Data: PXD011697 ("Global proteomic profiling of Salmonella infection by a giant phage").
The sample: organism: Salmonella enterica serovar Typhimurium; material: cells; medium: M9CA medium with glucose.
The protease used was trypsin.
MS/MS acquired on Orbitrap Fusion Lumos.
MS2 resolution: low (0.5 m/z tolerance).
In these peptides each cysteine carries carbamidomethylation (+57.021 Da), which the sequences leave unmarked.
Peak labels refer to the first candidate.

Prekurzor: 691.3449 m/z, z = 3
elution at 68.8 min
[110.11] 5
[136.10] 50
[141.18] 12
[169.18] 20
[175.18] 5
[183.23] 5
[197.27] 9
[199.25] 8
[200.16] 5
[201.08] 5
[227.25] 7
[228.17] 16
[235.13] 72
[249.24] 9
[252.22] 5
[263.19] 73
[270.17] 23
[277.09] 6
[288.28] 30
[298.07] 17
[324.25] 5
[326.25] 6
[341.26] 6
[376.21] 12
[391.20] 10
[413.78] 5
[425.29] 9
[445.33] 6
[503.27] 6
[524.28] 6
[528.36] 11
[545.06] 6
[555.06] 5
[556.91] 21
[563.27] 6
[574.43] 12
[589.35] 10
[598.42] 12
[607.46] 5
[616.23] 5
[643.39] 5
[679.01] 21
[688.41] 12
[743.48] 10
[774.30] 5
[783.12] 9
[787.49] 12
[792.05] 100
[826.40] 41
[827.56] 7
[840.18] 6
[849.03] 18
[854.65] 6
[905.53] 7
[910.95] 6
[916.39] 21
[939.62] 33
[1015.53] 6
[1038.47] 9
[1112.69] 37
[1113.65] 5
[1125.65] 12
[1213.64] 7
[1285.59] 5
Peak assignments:
m/z 110.11: immonium H
m/z 136.10: immonium Y
m/z 175.18: y1
m/z 235.13: a2
m/z 252.22: y4(2+)
m/z 263.19: b2
m/z 376.21: b3
m/z 413.78: y7(2+)
m/z 503.27: y4
m/z 528.36: y14(3+)
m/z 563.27: y10(2+)
m/z 574.43: y5
m/z 643.39: y11(2+)
m/z 679.01: y12(2+)
m/z 688.41: a6
m/z 743.48: y13(2+)
m/z 783.12: y14-18(2+)
m/z 787.49: b7
m/z 792.05: y14(2+)
m/z 826.40: y7
m/z 827.56: y7 13C
m/z 849.03: y15(2+)
m/z 905.53: y16(2+)
m/z 939.62: y8
m/z 1038.47: y9
m/z 1125.65: y10
m/z 1285.59: y11
Putative peptide: VYLNPEACSVIHDATLNR, 0.99
Theoretical neutral mass: 2071.0157 Da
Error: -1.4 ppm
Matched intensity: 59%
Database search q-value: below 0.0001
Residues the ladder does not order: V1-Y2, H12-D13, T15-N17